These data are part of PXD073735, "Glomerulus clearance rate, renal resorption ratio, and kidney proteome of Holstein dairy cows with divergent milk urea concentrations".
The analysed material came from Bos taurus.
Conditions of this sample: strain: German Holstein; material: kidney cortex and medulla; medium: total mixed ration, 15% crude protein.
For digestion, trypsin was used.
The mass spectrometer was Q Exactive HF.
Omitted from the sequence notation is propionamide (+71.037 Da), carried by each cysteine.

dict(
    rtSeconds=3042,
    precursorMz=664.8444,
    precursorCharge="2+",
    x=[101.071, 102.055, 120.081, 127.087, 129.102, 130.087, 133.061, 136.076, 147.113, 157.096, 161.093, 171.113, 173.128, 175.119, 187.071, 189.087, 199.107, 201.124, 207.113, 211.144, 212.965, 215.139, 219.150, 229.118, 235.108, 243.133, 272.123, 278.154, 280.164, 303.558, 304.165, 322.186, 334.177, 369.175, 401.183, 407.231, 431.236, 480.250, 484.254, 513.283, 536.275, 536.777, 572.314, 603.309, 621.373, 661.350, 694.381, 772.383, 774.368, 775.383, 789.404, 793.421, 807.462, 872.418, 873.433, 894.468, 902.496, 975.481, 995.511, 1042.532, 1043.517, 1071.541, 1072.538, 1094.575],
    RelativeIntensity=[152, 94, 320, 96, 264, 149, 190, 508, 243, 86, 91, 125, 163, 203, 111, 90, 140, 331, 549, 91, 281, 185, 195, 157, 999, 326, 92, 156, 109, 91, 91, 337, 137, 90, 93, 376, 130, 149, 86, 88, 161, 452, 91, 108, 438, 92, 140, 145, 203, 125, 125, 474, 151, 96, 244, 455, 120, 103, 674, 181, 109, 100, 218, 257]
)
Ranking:
1. YAVTTGDYGIIR [very strong]
Modified residues: none
Elemental formula: C60H93N15O19
Monoisotopic mass: 1327.6772 Da
Mass error: -2.2 ppm
Bonds covered: 6 of 11
From protein: Coatomer subunit alpha (COPA, Q27954)
Observed mass: 1327.674 Da
Residues whose order the peaks leave open: Y1-A2, G6-D7, Y8-I11
Fragment annotation: 175.119 is y1 | 621.373 is y5 | 793.421 is y7 | 894.468 is y8 | 995.511 is y9 | 1094.575 is y10 | 235.108 is b2 | 334.177 is b3 | 536.275 is b5 | 207.113 is a2 | 136.076 is immonium Y